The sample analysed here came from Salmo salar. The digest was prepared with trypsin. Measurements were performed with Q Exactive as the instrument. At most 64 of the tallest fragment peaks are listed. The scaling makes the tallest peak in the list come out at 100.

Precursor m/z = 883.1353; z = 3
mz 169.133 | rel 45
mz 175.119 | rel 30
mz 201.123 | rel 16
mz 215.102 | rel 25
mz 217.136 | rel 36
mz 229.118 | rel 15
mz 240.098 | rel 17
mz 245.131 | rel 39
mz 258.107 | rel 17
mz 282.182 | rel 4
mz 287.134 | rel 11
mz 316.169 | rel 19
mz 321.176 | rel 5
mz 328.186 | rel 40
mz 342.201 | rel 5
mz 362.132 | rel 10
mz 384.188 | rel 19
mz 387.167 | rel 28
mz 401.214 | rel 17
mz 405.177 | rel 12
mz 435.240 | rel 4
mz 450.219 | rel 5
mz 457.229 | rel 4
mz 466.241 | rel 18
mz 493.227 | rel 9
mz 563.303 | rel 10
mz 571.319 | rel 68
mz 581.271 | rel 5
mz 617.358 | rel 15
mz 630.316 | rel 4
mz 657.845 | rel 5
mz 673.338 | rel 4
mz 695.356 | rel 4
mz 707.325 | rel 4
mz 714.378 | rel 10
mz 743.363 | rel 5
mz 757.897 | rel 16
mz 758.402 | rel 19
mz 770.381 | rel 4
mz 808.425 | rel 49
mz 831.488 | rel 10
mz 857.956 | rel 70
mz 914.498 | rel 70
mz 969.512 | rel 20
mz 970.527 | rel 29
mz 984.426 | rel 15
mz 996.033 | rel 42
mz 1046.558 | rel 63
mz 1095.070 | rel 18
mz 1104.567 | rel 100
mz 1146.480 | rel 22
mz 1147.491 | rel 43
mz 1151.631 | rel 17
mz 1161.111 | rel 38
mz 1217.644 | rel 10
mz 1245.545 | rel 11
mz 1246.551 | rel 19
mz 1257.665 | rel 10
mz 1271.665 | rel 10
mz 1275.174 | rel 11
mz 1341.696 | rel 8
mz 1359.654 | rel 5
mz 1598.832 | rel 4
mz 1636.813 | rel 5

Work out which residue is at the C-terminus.
That is arginine (R).

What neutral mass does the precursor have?
It is 2646.384 Da, since (m/z − 1.00728) × 3 gives that value.

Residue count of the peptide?
24 amino acid residues.

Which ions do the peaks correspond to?
175.12	y1
201.12	int(VT)
215.10	b2
229.12	int(DL)
287.13	y2-NH3
328.19	b3
342.20	int(DLL)
384.19	y3-NH3
401.21	y3
457.23	int(DLLD)
493.23	int(LDTY)
571.32	y5
657.85	y12++
714.38	y13++
743.36	y7
757.90	y14++
758.40	y14++ isotope
808.43	y15++
857.96	y16++
914.50	y17++
996.03	y18++
1046.56	y19++
1095.07	y20-H2O++
1598.83	y15-NH3

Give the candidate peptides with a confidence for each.
VDLLDTYIVTSITVTNRGDAVPER
Confidence: 99%

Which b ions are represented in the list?
b2 and b3.